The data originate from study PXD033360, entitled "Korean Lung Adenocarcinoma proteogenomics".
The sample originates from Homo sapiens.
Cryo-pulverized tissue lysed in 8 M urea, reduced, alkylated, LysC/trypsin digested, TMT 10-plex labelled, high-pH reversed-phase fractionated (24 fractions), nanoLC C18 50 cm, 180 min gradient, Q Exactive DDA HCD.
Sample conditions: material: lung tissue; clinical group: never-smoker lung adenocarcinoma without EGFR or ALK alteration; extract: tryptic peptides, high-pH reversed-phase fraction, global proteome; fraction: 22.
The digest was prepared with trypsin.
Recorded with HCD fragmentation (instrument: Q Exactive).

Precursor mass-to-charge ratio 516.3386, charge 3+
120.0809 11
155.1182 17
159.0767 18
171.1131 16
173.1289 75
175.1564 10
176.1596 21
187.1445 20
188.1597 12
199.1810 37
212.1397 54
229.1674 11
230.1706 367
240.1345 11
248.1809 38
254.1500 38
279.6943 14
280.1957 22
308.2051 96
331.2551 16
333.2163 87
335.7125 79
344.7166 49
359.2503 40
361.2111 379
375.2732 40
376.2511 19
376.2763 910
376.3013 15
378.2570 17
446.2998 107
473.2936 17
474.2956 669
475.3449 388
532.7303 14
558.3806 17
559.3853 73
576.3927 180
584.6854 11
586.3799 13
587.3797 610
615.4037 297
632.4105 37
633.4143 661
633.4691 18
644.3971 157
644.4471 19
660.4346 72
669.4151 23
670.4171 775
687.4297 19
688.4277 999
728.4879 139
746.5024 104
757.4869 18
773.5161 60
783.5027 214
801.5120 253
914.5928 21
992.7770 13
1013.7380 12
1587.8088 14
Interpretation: (tmt)-MLITILGTVK(tmt)
ID confidence: 0.99
Alternative assignments: none found
Molecular formula: C66[13C]8H133N13[15N]2O17S; Calculated mass: 1545.9934 Da; Precursor mass error: +0.4 ppm; Bonds covered: 9 of 9; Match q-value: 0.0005; Protein's organism: Homo sapiens; Precursor neutral mass: 1545.994 Da; Order taken from the database: none
Fragment ions:
m/z 376.2763: y(1)
m/z 475.3449: y(2)
m/z 576.3927: y(3)
m/z 633.4143: y(4)
m/z 746.5024: y(5)
m/z 361.2111: b(1)
m/z 474.2956: b(2)
m/z 587.3797: b(3)
m/z 688.4277: b(4)
m/z 801.5120: b(5)
m/z 914.5928: b(6)
m/z 359.2503: y(1)-NH3
m/z 558.3806: y(3)-H2O
m/z 279.6943: y(3)-H2O^2+
m/z 615.4037: y(4)-H2O
m/z 308.2051: y(4)-H2O^2+
m/z 728.4879: y(5)-H2O
m/z 670.4171: b(4)-H2O
m/z 783.5027: b(5)-H2O
m/z 333.2163: a(1)
m/z 446.2998: a(2)
m/z 559.3853: a(3)
m/z 660.4346: a(4)
m/z 773.5161: a(5)
m/z 159.0767: internal GT
m/z 171.1131: internal LG
m/z 230.1706: whole tag